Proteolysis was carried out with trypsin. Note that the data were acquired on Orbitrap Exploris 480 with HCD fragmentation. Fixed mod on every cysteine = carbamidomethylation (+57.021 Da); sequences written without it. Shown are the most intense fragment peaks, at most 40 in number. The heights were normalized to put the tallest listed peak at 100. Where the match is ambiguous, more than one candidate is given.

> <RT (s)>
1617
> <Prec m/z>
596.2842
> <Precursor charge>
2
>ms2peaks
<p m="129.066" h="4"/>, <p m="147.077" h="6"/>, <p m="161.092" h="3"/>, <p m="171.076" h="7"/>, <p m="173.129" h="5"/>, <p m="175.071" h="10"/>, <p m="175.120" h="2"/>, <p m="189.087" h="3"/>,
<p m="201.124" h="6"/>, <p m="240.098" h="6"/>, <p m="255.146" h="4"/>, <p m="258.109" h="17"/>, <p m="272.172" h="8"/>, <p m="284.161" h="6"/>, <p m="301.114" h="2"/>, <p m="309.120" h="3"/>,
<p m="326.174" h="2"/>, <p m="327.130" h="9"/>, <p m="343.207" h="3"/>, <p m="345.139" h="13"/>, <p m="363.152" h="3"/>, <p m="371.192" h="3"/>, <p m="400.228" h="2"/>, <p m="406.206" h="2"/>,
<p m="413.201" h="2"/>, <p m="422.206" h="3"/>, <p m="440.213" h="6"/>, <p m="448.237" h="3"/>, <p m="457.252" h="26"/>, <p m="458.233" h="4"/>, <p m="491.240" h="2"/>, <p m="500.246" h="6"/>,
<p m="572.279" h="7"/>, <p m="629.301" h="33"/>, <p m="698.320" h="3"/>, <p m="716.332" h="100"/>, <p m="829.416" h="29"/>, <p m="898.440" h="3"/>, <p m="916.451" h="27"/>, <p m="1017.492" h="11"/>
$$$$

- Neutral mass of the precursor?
  Mass (neutral) 1190.554 Da, computed as (m/z − 1.00728) × 2.

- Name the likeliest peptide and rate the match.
  #1 SSTSLSGDGGAPR | secure

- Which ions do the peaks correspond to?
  {"129.066": "int. GA", "147.077": "a(2)", "161.092": "int. ST-28", "171.076": "int. ST-18", "173.129": "int. SL-28", "175.071": "b(2)", "175.120": "y(1)", "189.087": "int. ST", "201.124": "int. SL", "255.146": "y(2)-17", "258.109": "b(3)-18", "272.172": "y(2)", "301.114": "int. DGGA", "343.207": "y(3)", "345.139": "b(4)-18", "363.152": "b(4)", "400.228": "y(4)", "406.206": "y(9)-18^2+", "457.252": "y(5)", "500.246": "y(11)-18^2+", "572.279": "y(6)", "629.301": "y(7)", "698.320": "y(8)-18", "716.332": "y(8)", "829.416": "y(9)", "898.440": "y(10)-18", "916.451": "y(10)", "1017.492": "y(11)"}

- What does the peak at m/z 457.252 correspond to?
  The signal at m/z 457.252 is annotated y(5): the last 5 residues (GGAPR), charge 1+.